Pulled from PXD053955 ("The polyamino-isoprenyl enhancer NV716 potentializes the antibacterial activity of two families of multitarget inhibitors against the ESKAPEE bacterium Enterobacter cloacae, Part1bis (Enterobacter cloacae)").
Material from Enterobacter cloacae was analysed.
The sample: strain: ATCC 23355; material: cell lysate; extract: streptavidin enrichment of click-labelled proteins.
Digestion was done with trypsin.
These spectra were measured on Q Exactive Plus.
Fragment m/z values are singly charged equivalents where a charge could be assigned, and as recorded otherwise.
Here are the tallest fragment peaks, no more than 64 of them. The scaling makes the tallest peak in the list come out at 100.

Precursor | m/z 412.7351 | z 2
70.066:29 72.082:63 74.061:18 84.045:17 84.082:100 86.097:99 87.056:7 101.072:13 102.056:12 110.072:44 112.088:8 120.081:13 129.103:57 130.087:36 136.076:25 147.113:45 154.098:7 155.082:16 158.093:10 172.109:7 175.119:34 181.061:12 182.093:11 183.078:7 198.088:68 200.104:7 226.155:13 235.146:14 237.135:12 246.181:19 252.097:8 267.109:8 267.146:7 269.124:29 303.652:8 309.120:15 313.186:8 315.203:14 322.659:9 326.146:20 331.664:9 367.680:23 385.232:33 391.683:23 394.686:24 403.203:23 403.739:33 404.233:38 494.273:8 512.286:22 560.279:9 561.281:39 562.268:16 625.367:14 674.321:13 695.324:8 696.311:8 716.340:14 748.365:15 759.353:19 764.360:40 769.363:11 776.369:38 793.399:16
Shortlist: {"QAIEHVK": "low", "QALEHVK": "low"}
The sequence fits with Ile and with Leu.
Assignments for the leading candidate: immonium V (72.08), immonium E-H2O (84.05), immonium K-NH3 (84.08), immonium L/I (86.10), a1+ (101.07), immonium E (102.06), immonium H (110.07), y1-H2O+ (129.10), y1-NH3+ (130.09), y1+ (147.11), a2+ (172.11), b2-H2O+ (182.09), b2-NH3+ (183.08), b2+ (200.10), y2+ (246.18), b3+ (313.19), y4-H2O+ (494.27), y4+ (512.29), b5-H2O+ (561.28), b5-NH3+ (562.27), y5+ (625.37)